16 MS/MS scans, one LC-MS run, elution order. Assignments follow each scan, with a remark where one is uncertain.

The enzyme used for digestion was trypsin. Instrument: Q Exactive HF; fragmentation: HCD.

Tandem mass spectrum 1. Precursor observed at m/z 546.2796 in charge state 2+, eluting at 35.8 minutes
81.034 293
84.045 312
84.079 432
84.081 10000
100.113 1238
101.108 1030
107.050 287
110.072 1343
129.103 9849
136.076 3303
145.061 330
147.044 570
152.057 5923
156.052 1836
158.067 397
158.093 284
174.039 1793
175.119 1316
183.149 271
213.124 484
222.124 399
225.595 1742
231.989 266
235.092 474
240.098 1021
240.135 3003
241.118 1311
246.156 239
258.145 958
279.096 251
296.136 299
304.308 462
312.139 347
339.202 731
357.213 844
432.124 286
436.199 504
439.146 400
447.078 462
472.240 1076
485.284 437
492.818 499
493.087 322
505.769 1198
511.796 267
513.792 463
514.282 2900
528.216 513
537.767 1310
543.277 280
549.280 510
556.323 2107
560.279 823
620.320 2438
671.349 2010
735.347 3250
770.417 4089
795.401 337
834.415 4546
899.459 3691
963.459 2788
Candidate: KEVDAIM(+15.99)NR (99%)
Fragment annotation: 175.119 y1+; 436.199 y3+; 549.280 y4+; 620.320 y5+; 735.347 y6+; 834.415 y7+; 963.459 y8+; 258.145 b2+; 357.213 b3+; 472.240 b4+; 543.277 b5+; 158.093 y1-NH3+; 485.284 y4-CH4SO+; 556.323 y5-CH4SO+; 671.349 y6-CH4SO+; 770.417 y7-CH4SO+; 899.459 y8-CH4SO+; 240.135 b2-H2O+; 241.118 b2-NH3+; 339.202 b3-H2O+; 101.108 a1+; 514.282 p-CH4SO++; 537.767 p-NH3++; 84.045 immonium E-H2O; 84.081 immonium K-NH3

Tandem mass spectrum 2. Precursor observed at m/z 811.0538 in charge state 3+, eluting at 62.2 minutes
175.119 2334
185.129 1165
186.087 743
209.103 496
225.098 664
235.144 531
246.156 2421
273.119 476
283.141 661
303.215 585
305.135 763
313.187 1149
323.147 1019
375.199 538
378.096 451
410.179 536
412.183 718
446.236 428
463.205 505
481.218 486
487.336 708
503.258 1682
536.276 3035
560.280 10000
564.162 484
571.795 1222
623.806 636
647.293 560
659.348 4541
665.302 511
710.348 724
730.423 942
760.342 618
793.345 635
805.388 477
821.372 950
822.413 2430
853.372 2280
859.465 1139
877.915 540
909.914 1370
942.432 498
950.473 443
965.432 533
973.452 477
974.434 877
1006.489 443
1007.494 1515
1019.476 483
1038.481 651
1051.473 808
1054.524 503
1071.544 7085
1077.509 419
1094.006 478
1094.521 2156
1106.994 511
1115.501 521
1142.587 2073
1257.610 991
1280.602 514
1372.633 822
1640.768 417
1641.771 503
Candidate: AIQK(+43.01)ELGEM(+15.99)DDAPDENEALKR (90%)
Fragment annotation: 175.119 y1+; 303.215 y2+; 487.336 y4+; 730.423 y6+; 859.465 y7+; 1071.544 y9+; 536.276 y9++; 1142.587 y10+; 571.795 y10++; 1257.610 y11+; 1372.633 y12+; 760.342 y13++; 853.372 y15++; 909.914 y16++; 974.434 y17++; 185.129 b2+; 313.187 b3+; 1054.524 y9-NH3+; 821.372 y15-CH4SO++; 877.915 y16-CH4SO++; 942.432 y17-CH4SO++; 965.432 y17-H2O++; 1051.473 y18-NH3++; 1115.501 y19-NH3++; 378.096 M(+15.99)DD internal

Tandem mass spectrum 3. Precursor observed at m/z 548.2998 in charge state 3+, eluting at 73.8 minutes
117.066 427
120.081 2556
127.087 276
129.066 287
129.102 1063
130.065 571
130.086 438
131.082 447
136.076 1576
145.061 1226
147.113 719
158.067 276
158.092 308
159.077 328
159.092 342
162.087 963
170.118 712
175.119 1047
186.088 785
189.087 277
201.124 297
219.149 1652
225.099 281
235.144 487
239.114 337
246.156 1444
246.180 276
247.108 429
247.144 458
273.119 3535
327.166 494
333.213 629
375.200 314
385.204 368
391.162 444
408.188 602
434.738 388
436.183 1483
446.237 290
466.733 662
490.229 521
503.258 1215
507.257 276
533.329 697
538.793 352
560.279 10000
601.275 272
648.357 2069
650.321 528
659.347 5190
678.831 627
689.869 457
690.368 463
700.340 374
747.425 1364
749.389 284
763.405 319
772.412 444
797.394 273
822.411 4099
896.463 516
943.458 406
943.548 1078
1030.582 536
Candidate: unidentified

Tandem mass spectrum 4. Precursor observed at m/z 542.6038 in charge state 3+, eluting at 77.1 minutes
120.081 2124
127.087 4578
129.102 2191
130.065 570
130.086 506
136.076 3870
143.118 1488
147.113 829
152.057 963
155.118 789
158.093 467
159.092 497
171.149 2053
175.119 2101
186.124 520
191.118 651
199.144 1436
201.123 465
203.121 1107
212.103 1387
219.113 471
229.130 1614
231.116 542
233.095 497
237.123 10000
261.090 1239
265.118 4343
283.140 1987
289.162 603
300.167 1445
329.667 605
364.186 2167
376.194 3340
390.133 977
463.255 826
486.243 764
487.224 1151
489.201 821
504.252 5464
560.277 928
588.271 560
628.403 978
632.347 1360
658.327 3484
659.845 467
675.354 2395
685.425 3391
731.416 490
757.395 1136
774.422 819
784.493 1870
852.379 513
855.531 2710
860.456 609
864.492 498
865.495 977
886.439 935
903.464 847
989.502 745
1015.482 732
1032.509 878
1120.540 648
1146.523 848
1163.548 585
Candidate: TYVVMEEVK(+43.01)QSNR (90%)
Fragment annotation: 175.119 y1+; 289.162 y2+; 376.194 y3+; 504.252 y4+; 675.354 y5+; 774.422 y6+; 903.464 y7+; 1032.509 y8+; 1163.548 y9+; 265.118 b2+; 364.186 b3+; 463.255 b4+; 852.379 b7+; 158.093 y1-NH3+; 486.243 y4-H2O+; 487.224 y4-NH3+; 658.327 y5-NH3+; 329.667 y5-NH3++; 757.395 y6-NH3+; 886.439 y7-NH3+; 1015.482 y8-NH3+; 1146.523 y9-NH3+; 237.123 a2+; 171.149 VV-CO internal; 199.144 VV internal; 203.121 VM-CO internal; 231.116 VM internal; 233.095 ME-CO internal; 261.090 ME internal; 300.167 K(+43.01)Q internal; 390.133 MEE internal; 489.201 VMEE internal; 136.076 immonium Y

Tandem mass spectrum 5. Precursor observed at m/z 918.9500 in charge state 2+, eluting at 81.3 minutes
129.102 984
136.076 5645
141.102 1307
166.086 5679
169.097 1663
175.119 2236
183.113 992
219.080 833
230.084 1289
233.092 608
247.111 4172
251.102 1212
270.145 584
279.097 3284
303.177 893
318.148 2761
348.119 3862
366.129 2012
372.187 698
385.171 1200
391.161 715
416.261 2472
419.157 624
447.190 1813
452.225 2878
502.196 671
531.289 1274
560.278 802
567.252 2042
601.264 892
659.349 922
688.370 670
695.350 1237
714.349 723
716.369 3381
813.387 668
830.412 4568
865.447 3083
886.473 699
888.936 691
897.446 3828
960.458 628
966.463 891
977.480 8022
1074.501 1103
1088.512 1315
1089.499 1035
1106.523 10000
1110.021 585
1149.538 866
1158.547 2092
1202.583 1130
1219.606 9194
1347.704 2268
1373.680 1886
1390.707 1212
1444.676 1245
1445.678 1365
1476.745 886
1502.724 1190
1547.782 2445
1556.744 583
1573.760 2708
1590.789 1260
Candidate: VM(+15.99)AEK(+43.01)LEFNGQDLQR (90%)
Fragment annotation: 175.119 y1+; 303.177 y2+; 416.261 y3+; 531.289 y4+; 659.349 y5+; 716.369 y6+; 830.412 y7+; 977.480 y8+; 1106.523 y9+; 1219.606 y10+; 1390.707 y11+; 1590.789 y13+; 247.111 b2+; 318.148 b3+; 447.190 b4+; 813.387 y7-NH3+; 960.458 y8-NH3+; 1088.512 y9-H2O+; 1089.499 y9-NH3+; 1202.583 y10-NH3+; 1373.680 y11-NH3+; 1502.724 y12-NH3+; 1573.760 y13-NH3+; 183.113 b2-CH4SO+; 601.264 b5-NH3+; 714.349 b6-NH3+; 219.080 M(+15.99)A internal; 348.119 M(+15.99)AE internal; 372.187 AEK(+43.01) internal; 391.161 EFN internal

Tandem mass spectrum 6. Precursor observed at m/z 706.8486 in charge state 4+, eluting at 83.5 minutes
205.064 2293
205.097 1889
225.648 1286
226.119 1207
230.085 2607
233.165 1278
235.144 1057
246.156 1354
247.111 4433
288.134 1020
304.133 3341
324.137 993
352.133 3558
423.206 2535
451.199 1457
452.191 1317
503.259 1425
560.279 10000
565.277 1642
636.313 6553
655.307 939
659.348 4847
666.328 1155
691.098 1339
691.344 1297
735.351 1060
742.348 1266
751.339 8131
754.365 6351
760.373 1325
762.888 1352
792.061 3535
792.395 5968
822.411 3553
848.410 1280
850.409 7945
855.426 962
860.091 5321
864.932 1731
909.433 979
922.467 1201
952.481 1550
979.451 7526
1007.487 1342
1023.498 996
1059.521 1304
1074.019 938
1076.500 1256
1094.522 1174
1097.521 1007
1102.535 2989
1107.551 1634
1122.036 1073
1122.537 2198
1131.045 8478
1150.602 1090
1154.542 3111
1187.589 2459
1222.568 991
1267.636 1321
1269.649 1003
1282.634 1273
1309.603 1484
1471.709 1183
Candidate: VM(+15.99)GFIGGTSDRPAPISDKEVDAIM(+31.99)NR (85%) / none of these (15%)
Fragment annotation: 452.191 y3+; 565.277 y4+; 636.313 y5+; 751.339 y6+; 850.409 y7+; 979.451 y8+; 1107.551 y9+; 1222.568 y10+; 1309.603 y11+; 655.307 y11++; 760.373 y13++; 922.467 y16++; 1023.498 y18++; 1074.019 y19++; 1102.535 y20++; 735.351 y20+++; 1131.045 y21++; 754.365 y21+++; 1187.589 y22++; 792.061 y22+++; 860.091 y24+++; 247.111 b2+; 304.133 b3+; 451.199 b4+; 1122.537 y21-NH3++; 1122.036 b22-NH3++; 423.206 a4+; 205.064 M(+15.99)G internal; 205.097 GF internal; 352.133 M(+15.99)GF internal; 792.395 y22+++ iso1

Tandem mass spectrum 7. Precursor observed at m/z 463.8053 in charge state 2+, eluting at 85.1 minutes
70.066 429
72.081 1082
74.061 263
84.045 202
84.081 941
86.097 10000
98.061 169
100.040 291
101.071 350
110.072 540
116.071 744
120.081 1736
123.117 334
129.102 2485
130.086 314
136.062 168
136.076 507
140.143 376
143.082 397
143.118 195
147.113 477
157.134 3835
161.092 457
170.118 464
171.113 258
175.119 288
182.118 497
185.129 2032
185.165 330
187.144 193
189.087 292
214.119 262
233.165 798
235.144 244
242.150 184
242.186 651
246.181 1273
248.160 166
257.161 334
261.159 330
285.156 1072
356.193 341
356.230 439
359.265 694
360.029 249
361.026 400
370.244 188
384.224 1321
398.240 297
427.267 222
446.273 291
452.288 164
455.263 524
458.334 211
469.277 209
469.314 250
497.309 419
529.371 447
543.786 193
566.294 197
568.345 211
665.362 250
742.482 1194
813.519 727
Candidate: LAGGVAVIKV (99%)
Fragment annotation: 246.181 y2+; 359.265 y3+; 458.334 y4+; 529.371 y5+; 742.482 y8+; 813.519 y9+; 185.129 b2+; 242.150 b3+; 398.240 b5+; 469.277 b6+; 568.345 b7+; 157.134 a2+; 370.244 a5+; 143.118 VA-CO internal; 171.113 VA internal; 214.119 GGV internal; 242.186 IK internal; 285.156 AGGV internal; 72.081 immonium V; 84.081 immonium K-NH3; 86.097 immonium L/I

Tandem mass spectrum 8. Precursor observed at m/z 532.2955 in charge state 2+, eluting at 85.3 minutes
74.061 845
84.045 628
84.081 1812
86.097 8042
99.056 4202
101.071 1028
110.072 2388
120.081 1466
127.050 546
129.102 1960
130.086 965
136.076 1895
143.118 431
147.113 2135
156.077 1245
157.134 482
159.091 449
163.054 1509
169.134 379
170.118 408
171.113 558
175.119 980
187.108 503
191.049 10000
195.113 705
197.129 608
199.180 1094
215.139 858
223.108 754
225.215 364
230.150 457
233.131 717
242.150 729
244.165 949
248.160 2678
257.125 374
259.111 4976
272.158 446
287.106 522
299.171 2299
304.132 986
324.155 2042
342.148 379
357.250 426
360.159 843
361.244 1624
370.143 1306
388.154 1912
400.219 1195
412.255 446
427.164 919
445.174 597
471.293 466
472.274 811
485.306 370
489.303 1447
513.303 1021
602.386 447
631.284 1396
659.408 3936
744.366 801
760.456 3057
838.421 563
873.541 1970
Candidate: (+43.01)-M(+15.99)ITGIQITK (90%)
Fragment annotation: 147.113 y1+; 248.160 y2+; 361.244 y3+; 489.303 y4+; 602.386 y5+; 659.408 y6+; 760.456 y7+; 873.541 y8+; 191.049 b1+; 304.132 b2+; 129.102 y1-H2O+; 130.086 y1-NH3+; 230.150 y2-H2O+; 471.293 y4-H2O+; 472.274 y4-NH3+; 163.054 a1+; 143.118 GI-CO internal; 171.113 GI internal; 197.129 IT-H2O internal; 215.139 IT internal; 242.150 IQ internal; 299.171 GIQ internal; 400.219 TGIQ internal; 412.255 GIQI internal; 74.061 immonium T; 84.045 immonium Q-NH3; 84.081 immonium K-NH3; 86.097 immonium L/I; 101.071 immonium Q

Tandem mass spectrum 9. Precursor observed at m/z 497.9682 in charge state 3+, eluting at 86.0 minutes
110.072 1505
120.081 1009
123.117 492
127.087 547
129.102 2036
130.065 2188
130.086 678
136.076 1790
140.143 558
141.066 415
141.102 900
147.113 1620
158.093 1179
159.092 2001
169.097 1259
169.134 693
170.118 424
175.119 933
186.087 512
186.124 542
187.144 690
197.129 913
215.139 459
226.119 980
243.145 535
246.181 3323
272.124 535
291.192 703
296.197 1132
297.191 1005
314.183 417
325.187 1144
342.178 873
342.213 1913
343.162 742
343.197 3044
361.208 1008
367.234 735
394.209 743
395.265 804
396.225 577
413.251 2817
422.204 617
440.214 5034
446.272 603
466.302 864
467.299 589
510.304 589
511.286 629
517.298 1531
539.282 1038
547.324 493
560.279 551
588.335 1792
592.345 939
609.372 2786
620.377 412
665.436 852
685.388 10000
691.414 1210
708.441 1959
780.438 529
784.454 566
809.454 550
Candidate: (+43.01)-VAKAPVVVPAGVDVK (50%) / VAK(+43.01)APVVVPAGVDVK (35%)
Fragment annotation for the leading candidate: 147.113 y1+; 246.181 y2+; 361.208 y3+; 517.298 y5+; 588.335 y6+; 685.388 y7+; 343.197 y7++; 784.454 y8+; 342.213 b3+; 413.251 b4+; 510.304 b5+; 609.372 b6+; 708.441 b7+; 129.102 y1-H2O+; 130.086 y1-NH3+; 325.187 b3-NH3+; 396.225 b4-NH3+; 592.345 b6-NH3+; 691.414 b7-NH3+; 186.124 a2+; 141.102 AP-CO internal; 169.097 AP internal; 169.134 PV-CO internal; 197.129 PV internal; 226.119 PAG internal; 272.124 GVD internal; 296.197 PVV internal; 297.191 KAP internal; 343.162 AGVD internal; 367.234 APVV internal; 395.265 PVVV internal; 440.214 PAGVD internal; 539.282 PAGVDV internal

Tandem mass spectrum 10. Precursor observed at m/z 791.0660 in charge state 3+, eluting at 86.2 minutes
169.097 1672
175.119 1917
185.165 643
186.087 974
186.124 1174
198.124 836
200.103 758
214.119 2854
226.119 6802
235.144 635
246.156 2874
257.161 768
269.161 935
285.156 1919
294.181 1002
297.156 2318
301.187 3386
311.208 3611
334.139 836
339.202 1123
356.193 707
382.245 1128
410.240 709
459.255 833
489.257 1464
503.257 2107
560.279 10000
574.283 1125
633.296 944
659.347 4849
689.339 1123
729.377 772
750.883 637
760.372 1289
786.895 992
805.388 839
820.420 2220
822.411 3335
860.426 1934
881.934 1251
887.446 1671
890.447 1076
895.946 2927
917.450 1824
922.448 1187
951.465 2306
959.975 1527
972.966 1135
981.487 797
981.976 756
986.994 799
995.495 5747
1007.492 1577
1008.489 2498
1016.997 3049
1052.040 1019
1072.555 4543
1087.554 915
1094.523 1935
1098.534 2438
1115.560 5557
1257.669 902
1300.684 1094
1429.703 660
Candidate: GPAIAQAFDAEGKPSK(+43.01)AAEGWAR (70%) / GPAIAQAFDAEGK(+43.01)PSKAAEGWAR (5%) / none of these (25%)
Fragment annotation for the leading candidate: 175.119 y1+; 246.156 y2+; 489.257 y4+; 689.339 y6+; 760.372 y7+; 1115.560 y10+; 1300.684 y12+; 750.883 y14++; 881.934 y16++; 917.450 y17++; 981.487 y18++; 1016.997 y19++; 226.119 b3+; 339.202 b4+; 410.240 b5+; 1098.534 y10-NH3+; 972.966 y18-NH3++; 1008.489 y19-NH3++; 198.124 a3+; 311.208 a4+; 382.245 a5+; 334.139 AFD internal; 356.193 PSK(+43.01) internal

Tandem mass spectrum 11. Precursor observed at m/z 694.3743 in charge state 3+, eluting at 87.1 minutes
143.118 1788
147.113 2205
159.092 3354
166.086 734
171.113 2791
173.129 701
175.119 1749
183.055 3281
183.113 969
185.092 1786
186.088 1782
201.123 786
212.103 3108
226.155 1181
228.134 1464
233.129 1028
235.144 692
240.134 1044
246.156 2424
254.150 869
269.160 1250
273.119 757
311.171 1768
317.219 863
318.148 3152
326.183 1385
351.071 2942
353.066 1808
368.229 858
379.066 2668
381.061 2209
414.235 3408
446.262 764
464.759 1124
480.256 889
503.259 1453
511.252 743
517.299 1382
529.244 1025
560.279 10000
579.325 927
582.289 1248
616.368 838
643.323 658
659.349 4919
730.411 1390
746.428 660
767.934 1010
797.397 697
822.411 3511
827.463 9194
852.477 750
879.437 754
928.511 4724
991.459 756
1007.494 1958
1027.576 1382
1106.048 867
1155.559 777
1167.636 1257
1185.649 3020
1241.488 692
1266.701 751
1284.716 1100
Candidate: GLM(+15.99)PNPK(+43.01)VGTVTPNVAEAVK (90%)
Fragment annotation: 147.113 y1+; 317.219 y3+; 446.262 y4+; 517.299 y5+; 616.368 y6+; 730.411 y7+; 827.463 y8+; 414.235 y8++; 928.511 y9+; 464.759 y9++; 1027.576 y10+; 1185.649 y12+; 1284.716 y13+; 171.113 b2+; 318.148 b3+; 529.244 b5+; 797.397 b7+; 1167.636 y12-H2O+; 1266.701 y13-H2O+; 767.934 y15-H2O++; 254.150 b3-CH4SO+; 879.437 b8-NH3+; 143.118 a2+; 311.171 PNV internal; 368.229 PK(+43.01)V internal; 480.256 PNPK(+43.01) internal; 511.252 PNVAE internal; 579.325 PNPK(+43.01)V internal; 582.289 PNVAEA internal

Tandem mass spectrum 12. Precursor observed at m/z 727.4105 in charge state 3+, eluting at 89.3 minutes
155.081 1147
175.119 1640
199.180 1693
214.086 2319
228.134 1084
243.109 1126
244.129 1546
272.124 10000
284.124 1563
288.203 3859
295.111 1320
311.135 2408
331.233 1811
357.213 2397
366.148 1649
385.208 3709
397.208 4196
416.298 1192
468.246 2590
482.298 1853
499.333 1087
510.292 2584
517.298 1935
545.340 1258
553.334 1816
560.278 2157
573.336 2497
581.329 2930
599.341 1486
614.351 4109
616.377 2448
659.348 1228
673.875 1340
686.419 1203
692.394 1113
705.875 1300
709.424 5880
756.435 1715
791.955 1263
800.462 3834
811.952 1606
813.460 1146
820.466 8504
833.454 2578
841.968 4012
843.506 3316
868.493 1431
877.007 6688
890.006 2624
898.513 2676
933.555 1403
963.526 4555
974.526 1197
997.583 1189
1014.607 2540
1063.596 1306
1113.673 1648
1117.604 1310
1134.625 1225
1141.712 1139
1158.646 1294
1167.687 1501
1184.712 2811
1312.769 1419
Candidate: GDVIVGANQQAIK(+43.01)NIAELRK (40%) / none of these (60%)
Fragment annotation: 416.298 y3+; 545.340 y4+; 616.377 y5+; 843.506 y7+; 1014.607 y8+; 820.466 y14++; 898.513 y16++; 272.124 b3+; 385.208 b4+; 997.583 y8-NH3+; 811.952 y14-NH3++; 244.129 a3+; 357.213 a4+; 228.134 VGA internal; 243.109 GAN internal

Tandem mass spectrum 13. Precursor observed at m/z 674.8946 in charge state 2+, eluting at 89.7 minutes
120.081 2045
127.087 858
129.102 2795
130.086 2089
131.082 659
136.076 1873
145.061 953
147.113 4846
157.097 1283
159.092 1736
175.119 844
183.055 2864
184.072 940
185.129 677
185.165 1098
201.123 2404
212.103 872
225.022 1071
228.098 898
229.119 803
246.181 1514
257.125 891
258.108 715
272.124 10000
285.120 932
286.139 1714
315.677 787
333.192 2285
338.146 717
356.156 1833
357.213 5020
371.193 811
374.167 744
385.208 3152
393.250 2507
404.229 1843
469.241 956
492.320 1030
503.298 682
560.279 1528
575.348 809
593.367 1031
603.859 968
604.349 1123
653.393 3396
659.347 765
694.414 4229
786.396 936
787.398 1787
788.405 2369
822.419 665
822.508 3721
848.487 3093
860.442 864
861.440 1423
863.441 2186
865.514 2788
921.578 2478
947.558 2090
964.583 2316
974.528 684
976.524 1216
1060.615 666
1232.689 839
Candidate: VGDIVK(+43.01)TTVFVK (90%)
Fragment annotation: 147.113 y1+; 246.181 y2+; 393.250 y3+; 492.320 y4+; 593.367 y5+; 694.414 y6+; 865.514 y7+; 964.583 y8+; 157.097 b2+; 272.124 b3+; 385.208 b4+; 130.086 y1-NH3+; 848.487 y7-NH3+; 947.558 y8-NH3+; 1232.689 y11-NH3+; 129.102 a2+; 357.213 a4+; 201.123 TV internal; 229.119 DI internal; 286.139 GDI internal; 120.081 immonium F

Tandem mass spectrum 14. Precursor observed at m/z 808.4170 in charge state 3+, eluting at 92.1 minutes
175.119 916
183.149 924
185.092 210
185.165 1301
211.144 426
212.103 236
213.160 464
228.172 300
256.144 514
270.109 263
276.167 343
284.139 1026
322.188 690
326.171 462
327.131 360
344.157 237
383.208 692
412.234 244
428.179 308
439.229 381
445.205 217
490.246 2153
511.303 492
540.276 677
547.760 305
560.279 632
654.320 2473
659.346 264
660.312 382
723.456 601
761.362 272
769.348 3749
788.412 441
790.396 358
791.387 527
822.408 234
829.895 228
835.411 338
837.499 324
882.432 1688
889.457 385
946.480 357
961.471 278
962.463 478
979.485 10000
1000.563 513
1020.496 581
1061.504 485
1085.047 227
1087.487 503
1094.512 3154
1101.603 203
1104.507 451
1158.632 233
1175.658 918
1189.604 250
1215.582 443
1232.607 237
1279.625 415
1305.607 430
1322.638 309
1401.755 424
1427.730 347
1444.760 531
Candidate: LVKPWVGGYTGK(+43.01)DPMDNIYVK (40%) / none of these (60%)
Fragment annotation: 882.432 y7+; 979.485 y8+; 490.246 y8++; 1094.512 y9+; 547.760 y9++; 1322.638 y11+; 213.160 b2+; 723.456 b6+; 837.499 b8+; 1000.563 b9+; 1101.603 b10+; 1158.632 b11+; 1444.760 b13+; 228.172 y2-H2O+; 961.471 y8-H2O+; 962.463 y8-NH3+; 1305.607 y11-NH3+; 211.144 b4-NH3++; 1427.730 b13-NH3+; 185.165 a2+; 256.144 PW-CO internal; 284.139 PW internal; 344.157 GK(+43.01)D internal; 383.208 PWV internal; 412.234 KPW internal; 445.205 TGK(+43.01)D internal; 511.303 VKPW internal; 660.312 PWVGGY internal

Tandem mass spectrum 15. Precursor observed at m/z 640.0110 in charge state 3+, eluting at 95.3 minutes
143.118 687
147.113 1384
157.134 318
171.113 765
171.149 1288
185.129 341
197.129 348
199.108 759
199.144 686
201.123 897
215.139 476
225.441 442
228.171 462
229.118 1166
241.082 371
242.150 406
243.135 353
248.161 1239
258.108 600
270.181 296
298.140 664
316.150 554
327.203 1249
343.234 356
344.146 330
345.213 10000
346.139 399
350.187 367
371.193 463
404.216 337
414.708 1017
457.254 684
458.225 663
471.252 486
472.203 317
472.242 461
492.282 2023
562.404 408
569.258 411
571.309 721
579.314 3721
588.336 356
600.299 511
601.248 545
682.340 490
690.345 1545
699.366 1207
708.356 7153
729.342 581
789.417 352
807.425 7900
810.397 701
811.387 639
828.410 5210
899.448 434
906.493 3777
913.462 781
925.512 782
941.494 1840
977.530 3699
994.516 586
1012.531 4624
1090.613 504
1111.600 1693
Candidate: unknown

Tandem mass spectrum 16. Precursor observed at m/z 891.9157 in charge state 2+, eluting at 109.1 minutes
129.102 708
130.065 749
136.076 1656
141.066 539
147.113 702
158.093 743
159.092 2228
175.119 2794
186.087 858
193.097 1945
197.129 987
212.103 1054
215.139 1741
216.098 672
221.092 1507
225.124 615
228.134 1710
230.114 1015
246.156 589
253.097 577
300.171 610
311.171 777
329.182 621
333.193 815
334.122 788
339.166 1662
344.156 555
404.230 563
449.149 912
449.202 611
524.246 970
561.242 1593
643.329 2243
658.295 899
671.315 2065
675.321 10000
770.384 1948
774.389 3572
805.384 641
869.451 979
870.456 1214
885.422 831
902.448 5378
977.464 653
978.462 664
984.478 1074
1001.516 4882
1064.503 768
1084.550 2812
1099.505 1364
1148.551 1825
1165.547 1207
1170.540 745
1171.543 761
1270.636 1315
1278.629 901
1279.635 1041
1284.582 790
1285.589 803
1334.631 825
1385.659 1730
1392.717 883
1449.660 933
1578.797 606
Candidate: GYIDWM(+15.99)VQVPW(+31.99)NAR (85%) / none of these (15%)
Fragment annotation: 175.119 y1+; 246.156 y2+; 675.321 y5+; 774.389 y6+; 902.448 y7+; 1001.516 y8+; 1148.551 y9+; 1334.631 y10+; 1449.660 y11+; 221.092 b2+; 449.202 b4+; 158.093 y1-NH3+; 561.242 y4-NH3+; 658.295 y5-NH3+; 885.422 y7-NH3+; 1084.550 y9-CH4SO+; 1270.636 y10-CH4SO+; 1385.659 y11-CH4SO+; 193.097 a2+; 186.087 NA internal; 197.129 VP internal; 228.134 VQ internal; 334.122 WM(+15.99) internal; 449.149 DWM(+15.99) internal; 136.076 immonium Y; 159.092 immonium W